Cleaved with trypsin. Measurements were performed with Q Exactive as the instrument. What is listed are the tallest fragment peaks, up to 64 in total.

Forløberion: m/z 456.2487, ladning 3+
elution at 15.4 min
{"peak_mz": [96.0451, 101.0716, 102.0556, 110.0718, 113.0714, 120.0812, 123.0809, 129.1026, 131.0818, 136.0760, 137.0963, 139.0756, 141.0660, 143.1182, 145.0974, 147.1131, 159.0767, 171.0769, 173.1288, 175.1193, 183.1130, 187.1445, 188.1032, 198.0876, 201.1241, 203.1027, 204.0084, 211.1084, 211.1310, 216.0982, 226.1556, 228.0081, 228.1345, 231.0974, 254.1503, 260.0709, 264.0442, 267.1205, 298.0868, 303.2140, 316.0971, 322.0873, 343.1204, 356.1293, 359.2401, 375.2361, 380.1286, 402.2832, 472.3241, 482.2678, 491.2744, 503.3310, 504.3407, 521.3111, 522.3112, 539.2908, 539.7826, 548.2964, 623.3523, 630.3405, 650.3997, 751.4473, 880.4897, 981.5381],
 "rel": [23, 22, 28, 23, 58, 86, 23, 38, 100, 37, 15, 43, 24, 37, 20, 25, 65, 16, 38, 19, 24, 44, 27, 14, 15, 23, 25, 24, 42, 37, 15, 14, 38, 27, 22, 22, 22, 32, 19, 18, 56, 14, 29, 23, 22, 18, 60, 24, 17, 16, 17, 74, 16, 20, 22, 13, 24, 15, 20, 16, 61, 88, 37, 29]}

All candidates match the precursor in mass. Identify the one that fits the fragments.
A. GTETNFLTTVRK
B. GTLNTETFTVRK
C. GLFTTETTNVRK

Option: B; peptide: GTLNTETFTVRK.

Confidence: 99%
Labelled peaks:
y1	147.1131
y2	303.2140
y3	402.2832
y4	503.3310
y5	650.3997
y6	751.4473
y7	880.4897
y8	981.5381
y8++	491.2744
y9++	548.2964
b2	159.0767
y1-H2O	129.1026
y8-H2O++	482.2678
y9-H2O++	539.2908
y9-NH3++	539.7826
b2-H2O	141.0660
b3-H2O	254.1503
a2	131.0818
imm. E	102.0556
imm. F	120.0812